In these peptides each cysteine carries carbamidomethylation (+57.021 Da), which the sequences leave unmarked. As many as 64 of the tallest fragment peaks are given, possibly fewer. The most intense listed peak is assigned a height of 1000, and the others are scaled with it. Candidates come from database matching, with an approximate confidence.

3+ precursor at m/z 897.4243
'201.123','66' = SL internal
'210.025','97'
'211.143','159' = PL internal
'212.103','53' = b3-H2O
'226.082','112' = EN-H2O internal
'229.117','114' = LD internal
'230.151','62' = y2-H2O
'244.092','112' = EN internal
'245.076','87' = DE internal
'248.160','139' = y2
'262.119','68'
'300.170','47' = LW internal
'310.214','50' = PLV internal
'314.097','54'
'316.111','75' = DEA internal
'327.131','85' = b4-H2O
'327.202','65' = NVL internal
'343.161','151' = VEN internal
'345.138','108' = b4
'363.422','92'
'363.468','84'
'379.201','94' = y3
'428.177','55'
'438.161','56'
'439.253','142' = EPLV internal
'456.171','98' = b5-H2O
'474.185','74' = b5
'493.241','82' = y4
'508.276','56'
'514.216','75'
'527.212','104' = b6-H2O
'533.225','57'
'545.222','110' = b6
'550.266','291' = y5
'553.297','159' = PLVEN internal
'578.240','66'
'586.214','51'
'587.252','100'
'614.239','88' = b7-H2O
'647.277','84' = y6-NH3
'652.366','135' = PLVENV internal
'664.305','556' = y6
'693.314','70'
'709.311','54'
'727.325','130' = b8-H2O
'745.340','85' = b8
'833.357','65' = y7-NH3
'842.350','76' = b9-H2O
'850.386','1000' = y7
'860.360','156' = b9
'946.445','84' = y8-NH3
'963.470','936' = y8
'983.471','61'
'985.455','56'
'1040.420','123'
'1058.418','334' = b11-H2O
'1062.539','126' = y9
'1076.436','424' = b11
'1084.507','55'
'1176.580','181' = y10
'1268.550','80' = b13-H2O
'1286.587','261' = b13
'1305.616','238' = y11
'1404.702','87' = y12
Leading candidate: AGTDEASLDSEPLVENVLWNGNMTK (99%)
Chemical formula: C114H180N30O43S
Mass error: -1.1 ppm
Backbone bonds with an ion: 17 of 24
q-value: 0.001
Protein: Coilin (COIL, Q8RWK8)
Position in protein: 344-368
Protein's organism: Arabidopsis thaliana
Observed mass: 2689.251 Da
Residues whose order the peaks leave open: A1-D4, S7-L8, S10-E11, P12-L13, T24-K25

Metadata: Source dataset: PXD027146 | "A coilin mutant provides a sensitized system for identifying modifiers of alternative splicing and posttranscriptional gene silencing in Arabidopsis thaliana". The origin of the sample is Arabidopsis thaliana. Sample details: strain: Col-0; material: seedlings; time: 2 weeks old. The protein sample was treated with trypsin for digestion. The peptide ions were fragmented by HCD; the mass spectrometer was Q Exactive.